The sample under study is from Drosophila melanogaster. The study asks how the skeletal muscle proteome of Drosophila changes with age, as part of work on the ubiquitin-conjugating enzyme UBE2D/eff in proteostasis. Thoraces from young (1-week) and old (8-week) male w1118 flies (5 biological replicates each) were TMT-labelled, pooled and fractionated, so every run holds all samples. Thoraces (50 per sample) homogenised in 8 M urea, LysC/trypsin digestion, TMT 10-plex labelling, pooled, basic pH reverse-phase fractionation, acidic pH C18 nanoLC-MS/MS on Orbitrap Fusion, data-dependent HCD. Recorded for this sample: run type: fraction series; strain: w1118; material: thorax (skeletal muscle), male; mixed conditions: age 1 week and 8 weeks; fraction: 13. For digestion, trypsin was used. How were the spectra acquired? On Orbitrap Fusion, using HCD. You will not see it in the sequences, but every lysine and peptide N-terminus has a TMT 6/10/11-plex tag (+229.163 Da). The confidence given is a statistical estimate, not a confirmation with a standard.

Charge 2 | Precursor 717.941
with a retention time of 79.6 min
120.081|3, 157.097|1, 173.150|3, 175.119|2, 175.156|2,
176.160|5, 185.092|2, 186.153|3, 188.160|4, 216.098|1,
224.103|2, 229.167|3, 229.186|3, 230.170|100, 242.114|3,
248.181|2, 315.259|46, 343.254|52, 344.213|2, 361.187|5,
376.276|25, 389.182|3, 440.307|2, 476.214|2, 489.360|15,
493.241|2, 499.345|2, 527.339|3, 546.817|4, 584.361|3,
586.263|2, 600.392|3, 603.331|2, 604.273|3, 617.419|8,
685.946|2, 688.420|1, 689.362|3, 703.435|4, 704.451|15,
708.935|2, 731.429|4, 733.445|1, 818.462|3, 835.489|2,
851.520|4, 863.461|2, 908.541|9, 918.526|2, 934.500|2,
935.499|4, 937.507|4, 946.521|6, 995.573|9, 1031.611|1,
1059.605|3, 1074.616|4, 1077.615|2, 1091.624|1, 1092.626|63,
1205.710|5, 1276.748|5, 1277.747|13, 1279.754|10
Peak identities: 376.276 is y1 | 489.360 is y2 | 617.419 is y3 | 704.451 is y4 | 851.520 is y5 | 908.541 is y6 | 995.573 is y7 | 1092.626 is y8 | 546.817 is y8++ | 343.254 is b1 | 440.307 is b2 | 527.339 is b3 | 584.361 is b4 | 731.429 is b5 | 818.462 is b6 | 946.521 is b7 | 1059.605 is b8 | 600.392 is y3-NH3 | 344.213 is y4-NH3++ | 1074.616 is y8-H2O | 315.259 is a1 | 499.345 is a3 | 703.435 is a5 | 918.526 is a7 | 1031.611 is a8 | 708.935 is precursor-H2O++ | 157.097 is int(PS-CO) | 185.092 is int(PS) | 216.098 is int(SQ) | 224.103 is int(PSG-H2O) | 242.114 is int(PSG) | 389.182 is int(PSGF) | 476.214 is int(PSGFS) | 604.273 is int(PSGFSQ) | 120.081 is F immonium | 230.170 is cleaved tag
Best match: LPSGFSQLK - confident, 99%
Modified residues: only the fixed ones; Formula: C61[13C]8H113N13[15N]2O17; Calculated mass: 1433.8648 Da; Neutral mass: 1433.867 Da; Order taken from the database: none